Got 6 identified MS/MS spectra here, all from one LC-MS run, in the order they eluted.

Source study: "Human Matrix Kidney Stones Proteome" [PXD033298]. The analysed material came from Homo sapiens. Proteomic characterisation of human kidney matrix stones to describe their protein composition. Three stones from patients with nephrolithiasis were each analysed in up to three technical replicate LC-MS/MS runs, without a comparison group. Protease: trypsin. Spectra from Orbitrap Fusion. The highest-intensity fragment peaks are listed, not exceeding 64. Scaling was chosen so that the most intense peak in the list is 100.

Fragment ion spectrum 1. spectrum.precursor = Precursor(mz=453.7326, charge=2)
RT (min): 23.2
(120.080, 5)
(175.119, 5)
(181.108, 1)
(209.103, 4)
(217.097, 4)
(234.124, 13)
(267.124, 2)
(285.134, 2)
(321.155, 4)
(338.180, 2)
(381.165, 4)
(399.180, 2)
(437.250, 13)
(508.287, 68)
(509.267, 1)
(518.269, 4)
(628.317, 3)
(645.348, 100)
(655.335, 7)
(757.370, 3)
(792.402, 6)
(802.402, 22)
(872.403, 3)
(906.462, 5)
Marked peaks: 175.119 [y1+]; 338.180 [y2+]; 437.250 [y3+]; 508.287 [y4+]; 645.348 [y5+]; 792.402 [y6+]; 399.180 [b3+]; 321.155 [y2-NH3+]; 628.317 [y5-NH3+]; 381.165 [b3-H2O+]; 234.124 [a2+]; 906.462 [precursor+]; 181.108 [int HA-CO]; 209.103 [int HA]; 285.134 [int FH]; 120.080 [immonium F]
Rank 1: NFHAVYR
Conf.: firm

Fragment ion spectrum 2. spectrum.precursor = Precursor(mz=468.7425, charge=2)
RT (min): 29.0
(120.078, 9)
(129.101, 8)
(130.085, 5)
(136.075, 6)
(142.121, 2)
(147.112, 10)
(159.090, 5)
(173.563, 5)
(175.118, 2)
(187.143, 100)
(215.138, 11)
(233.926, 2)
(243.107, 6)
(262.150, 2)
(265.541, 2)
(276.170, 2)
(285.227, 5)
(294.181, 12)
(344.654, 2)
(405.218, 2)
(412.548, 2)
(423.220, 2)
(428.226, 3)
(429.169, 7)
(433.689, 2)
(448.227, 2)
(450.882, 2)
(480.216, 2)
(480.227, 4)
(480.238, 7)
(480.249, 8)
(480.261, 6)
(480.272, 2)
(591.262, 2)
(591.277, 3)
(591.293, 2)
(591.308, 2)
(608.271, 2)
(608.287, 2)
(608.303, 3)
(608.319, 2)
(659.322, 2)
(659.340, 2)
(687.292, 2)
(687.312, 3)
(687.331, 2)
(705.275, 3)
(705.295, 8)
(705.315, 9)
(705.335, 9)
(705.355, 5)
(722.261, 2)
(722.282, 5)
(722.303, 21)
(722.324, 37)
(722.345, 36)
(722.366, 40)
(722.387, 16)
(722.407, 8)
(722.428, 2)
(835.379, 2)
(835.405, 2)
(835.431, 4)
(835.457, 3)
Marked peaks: 147.112 [y1+]; 294.181 [y2+]; 423.220 [y3+]; 480.249 [y4+]; 608.303 [y5+]; 722.345 [y6+]; 835.431 [y7+]; 215.138 [b2+]; 129.101 [y1-H2O+]; 130.085 [y1-NH3+]; 276.170 [y2-H2O+]; 405.218 [y3-H2O+]; 591.277 [y5-NH3+]; 705.315 [y6-NH3+]; 187.143 [a2+]; 243.107 [int NQ]; 429.169 [int NQGE]; 120.078 [immonium F]
Rank 1: TLNQGEFK
Conf.: firm

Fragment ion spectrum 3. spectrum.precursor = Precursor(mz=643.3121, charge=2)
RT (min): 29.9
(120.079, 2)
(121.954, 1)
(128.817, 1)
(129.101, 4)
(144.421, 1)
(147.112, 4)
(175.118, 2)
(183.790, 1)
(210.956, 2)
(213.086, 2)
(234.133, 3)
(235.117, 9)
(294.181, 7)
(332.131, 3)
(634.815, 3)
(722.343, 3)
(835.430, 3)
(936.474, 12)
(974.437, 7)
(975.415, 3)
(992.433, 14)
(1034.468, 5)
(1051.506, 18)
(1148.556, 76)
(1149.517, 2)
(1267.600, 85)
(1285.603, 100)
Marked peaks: 147.112 [y1+]; 294.181 [y2+]; 722.343 [y6+]; 835.430 [y7+]; 936.474 [y8+]; 1051.506 [y9+]; 1148.556 [y10+]; 235.117 [b2+]; 992.433 [b9+]; 129.101 [y1-H2O+]; 1034.468 [y9-NH3+]; 332.131 [b3-H2O+]; 974.437 [b9-H2O+]; 975.415 [b9-NH3+]; 213.086 [int PD]; 120.079 [immonium F]
Rank 1: HPDTLNQGEFK
Conf.: firm

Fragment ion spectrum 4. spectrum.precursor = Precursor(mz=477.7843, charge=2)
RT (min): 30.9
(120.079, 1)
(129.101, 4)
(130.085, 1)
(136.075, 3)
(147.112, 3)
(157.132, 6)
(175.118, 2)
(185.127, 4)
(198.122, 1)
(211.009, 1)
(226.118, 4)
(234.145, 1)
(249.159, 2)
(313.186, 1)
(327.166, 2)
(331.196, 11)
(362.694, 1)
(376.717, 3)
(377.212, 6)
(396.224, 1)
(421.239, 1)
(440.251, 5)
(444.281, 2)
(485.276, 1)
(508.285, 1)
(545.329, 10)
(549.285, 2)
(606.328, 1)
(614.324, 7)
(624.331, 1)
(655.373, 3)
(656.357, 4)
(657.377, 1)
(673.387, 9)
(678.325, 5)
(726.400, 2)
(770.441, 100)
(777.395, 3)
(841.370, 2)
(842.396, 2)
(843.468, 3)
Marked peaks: 147.112 [y1+]; 234.145 [y2+]; 331.196 [y3+]; 444.281 [y4+]; 545.329 [y5+]; 673.387 [y6+]; 770.441 [y7+]; 421.239 [y8++]; 185.127 [b2+]; 129.101 [y1-H2O+]; 130.085 [y1-NH3+]; 313.186 [y3-H2O+]; 655.373 [y6-H2O+]; 656.357 [y6-NH3+]; 376.717 [y7-H2O++]; 377.212 [y7-NH3++]; 157.132 [a2+]; 198.122 [int PQ-CO]; 226.118 [int PQ]; 327.166 [int PQT]; 440.251 [int PQTL]; 624.331 [int PQTLPS]
Rank 1: LAPQTLPSK
Conf.: firm

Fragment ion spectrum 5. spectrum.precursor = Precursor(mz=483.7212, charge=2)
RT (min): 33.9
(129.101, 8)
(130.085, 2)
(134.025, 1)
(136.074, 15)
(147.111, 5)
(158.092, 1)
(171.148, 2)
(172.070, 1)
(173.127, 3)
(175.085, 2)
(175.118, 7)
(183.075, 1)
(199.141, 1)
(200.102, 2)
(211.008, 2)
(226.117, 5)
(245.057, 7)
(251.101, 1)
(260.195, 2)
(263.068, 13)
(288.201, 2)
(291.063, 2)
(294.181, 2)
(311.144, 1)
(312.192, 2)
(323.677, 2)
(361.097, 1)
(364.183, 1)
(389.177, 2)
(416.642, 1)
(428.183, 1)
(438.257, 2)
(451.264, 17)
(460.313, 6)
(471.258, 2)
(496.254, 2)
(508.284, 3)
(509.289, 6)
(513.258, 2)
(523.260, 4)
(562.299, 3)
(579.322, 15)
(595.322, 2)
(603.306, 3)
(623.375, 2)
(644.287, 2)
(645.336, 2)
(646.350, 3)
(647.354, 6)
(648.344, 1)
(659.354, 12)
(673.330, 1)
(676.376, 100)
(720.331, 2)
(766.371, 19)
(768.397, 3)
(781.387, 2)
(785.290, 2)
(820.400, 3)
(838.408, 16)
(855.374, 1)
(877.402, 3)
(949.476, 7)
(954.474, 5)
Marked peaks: 175.118 [y1+]; 288.201 [y2+]; 451.264 [y3+]; 579.322 [y4+]; 676.376 [y5+]; 291.063 [b2+]; 158.092 [y1-NH3+]; 562.299 [y4-NH3+]; 659.354 [y5-NH3+]; 263.068 [a2+]; 226.117 [int PQ]; 389.177 [int PQY]; 136.074 [immonium Y]
Rank 1: EC[+58.0055]PQYIR
Conf.: good

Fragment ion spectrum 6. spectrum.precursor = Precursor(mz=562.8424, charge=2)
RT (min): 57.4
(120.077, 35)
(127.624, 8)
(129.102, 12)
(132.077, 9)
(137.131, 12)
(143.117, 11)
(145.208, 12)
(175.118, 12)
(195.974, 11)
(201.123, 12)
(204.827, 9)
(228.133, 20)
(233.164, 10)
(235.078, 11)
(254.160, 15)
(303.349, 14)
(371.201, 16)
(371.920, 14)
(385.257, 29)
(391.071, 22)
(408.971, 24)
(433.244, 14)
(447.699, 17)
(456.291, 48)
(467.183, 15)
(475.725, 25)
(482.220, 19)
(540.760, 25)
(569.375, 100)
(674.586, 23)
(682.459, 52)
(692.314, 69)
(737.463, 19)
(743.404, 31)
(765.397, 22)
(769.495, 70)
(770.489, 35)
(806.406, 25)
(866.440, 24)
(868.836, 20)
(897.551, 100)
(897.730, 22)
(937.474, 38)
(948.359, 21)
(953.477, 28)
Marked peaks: 175.118 [y1+]; 385.257 [y3+]; 456.291 [y4+]; 569.375 [y5+]; 682.459 [y6+]; 769.495 [y7+]; 897.551 [y8+]; 228.133 [b2+]
Rank 1: INQSLLAPLR
Conf.: firm